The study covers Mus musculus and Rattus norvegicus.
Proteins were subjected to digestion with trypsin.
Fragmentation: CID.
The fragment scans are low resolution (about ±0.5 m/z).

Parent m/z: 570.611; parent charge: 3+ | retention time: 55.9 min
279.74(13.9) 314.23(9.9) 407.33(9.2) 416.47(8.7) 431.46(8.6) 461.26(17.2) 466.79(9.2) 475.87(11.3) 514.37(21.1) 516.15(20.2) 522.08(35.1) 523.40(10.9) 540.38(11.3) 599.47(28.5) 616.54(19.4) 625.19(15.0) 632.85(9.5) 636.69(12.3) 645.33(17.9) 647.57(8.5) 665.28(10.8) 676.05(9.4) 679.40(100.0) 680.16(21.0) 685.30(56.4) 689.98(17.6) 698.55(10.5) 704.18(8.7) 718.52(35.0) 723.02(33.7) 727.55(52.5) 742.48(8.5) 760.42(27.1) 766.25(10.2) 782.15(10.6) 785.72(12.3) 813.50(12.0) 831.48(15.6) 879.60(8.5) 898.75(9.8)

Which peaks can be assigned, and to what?
mz,ion
279.74,y(5)^2+
645.33,y(6) +S
760.42,y(7) +D
831.48,y(8) +A
416.47,y(8)^2+
523.40,y(10)^2+ +TI
727.55,y(14)^2+
314.23,b(4)
665.28,b(7) +FGF
879.60,b(9) +TI
475.87,b(10)^2+ +A
676.05,b(14)^2+
718.52,y(14)-H2O^2+
431.46,b(9)-H2O^2+
466.79,b(10)-H2O^2+
461.26,y(4) or b(5)
616.54,b(13)-H2O^2+ or y(12)-H2O^2+
625.19,y(12)^2+ or b(13)^2+

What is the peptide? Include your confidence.
GAQGFGFTIADSPTGQR, 99%

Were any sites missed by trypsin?
No missed cleavages.